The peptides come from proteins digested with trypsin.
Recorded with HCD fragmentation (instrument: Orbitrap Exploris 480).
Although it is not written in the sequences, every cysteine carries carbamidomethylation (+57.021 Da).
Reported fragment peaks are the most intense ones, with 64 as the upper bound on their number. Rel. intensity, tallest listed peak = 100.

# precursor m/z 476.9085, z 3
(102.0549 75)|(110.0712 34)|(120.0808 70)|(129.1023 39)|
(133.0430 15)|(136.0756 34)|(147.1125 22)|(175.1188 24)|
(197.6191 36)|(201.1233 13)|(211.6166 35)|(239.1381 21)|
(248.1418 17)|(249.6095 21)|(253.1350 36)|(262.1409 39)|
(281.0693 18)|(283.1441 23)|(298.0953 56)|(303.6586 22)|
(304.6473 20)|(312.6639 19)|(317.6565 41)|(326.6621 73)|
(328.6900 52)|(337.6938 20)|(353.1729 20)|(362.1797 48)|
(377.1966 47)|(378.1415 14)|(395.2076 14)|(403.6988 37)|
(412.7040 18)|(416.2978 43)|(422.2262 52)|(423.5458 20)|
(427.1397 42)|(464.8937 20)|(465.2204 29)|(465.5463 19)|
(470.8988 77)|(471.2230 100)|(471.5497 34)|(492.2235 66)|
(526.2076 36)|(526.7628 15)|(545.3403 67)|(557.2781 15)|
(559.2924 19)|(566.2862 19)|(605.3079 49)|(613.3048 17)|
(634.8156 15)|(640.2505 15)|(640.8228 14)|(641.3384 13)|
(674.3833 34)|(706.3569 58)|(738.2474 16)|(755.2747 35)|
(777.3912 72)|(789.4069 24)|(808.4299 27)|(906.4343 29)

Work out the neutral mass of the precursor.
Result 1427.704 Da; calc: (m/z − 1.00728) × 3.

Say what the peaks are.
y1 at 175.1188, y3 at 377.1966, y4 at 492.2235, y5 at 605.3079, y6 at 706.3569, y7 at 777.3912, y8 at 906.4343, b4 at 422.2262, b4++ at 211.6166, b5++ at 262.1409, b6++ at 326.6621, b7++ at 362.1797, b8++ at 412.7040, b10++ at 526.7628, b5-H2O++ at 253.1350, b6-H2O++ at 317.6565, b7-H2O++ at 353.1729, b8-H2O++ at 403.6988, precursor-H2O+++ at 470.8988, imm E at 102.0549, imm H at 110.0712

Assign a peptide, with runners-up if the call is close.
1. RAGHTEATIDMAR [very likely, 90%]